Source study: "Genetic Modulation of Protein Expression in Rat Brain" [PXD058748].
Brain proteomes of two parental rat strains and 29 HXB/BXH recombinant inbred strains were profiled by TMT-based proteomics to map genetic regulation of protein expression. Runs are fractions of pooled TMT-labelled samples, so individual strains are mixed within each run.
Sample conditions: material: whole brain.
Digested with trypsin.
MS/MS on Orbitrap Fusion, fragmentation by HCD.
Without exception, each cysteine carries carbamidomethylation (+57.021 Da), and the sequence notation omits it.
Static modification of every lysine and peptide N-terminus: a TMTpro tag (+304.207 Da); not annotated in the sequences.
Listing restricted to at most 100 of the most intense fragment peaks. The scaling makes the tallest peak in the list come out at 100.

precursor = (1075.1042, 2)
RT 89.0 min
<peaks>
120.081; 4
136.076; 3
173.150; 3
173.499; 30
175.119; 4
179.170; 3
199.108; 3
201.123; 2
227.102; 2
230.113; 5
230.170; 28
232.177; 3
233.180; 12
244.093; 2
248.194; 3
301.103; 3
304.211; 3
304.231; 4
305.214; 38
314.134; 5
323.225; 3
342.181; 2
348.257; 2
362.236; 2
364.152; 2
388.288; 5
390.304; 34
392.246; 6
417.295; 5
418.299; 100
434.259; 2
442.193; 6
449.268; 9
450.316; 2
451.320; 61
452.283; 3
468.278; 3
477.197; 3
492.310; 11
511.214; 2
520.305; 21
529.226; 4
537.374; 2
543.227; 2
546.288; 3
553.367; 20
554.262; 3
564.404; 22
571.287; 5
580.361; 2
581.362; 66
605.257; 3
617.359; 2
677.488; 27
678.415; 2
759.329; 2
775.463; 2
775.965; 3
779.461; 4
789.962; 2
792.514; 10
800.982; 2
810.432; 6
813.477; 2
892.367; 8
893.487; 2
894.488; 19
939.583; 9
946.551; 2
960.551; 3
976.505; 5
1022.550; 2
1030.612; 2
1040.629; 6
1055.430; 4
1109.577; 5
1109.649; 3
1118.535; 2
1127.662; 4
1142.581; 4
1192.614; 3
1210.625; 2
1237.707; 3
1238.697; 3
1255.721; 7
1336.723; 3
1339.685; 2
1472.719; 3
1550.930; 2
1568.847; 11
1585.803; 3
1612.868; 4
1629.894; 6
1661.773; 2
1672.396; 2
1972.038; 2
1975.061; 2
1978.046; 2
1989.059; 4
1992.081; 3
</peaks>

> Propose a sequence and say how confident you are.
LYPTDQSTFDLLK
Estimated probability: 99%

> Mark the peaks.
imm(F) at 120.081 | imm(Y) at 136.076 | internal PT at 199.108 | internal DQ at 244.093 | whole tag at 305.214 | internal PTD at 314.134 | internal TFD at 364.152 | a1 at 390.304 | b1 at 418.299 | internal PTDQ at 442.193 | y1 at 451.320 | internal YPTD at 477.197 | internal PTDQS at 529.226 | a2 at 553.367 | y2 at 564.404 | b2 at 581.362 | y3 at 677.488 | b3 at 678.415 | b4 at 779.461 | y4 at 792.514 | b5 at 894.488 | y5 at 939.583 | b6 at 1022.550 | y6 at 1040.629 | b7 at 1109.577 | y7-H2O at 1109.649 | y7 at 1127.662 | b8-H2O at 1192.614 | b8 at 1210.625 | y8-H2O at 1237.707 | y8-NH3 at 1238.697 | y8 at 1255.721 | b9-H2O at 1339.685 | b10 at 1472.719 | y11 at 1568.847 | b11 at 1585.803

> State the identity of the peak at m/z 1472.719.
The m/z 1472.719 peak is b10, meaning the first 10 residues (LYPTDQSTFD), charge 1+.

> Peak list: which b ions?
b1, b2, b3, b4, b5, b6, b7, b8, b10 and b11.

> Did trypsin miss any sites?
No.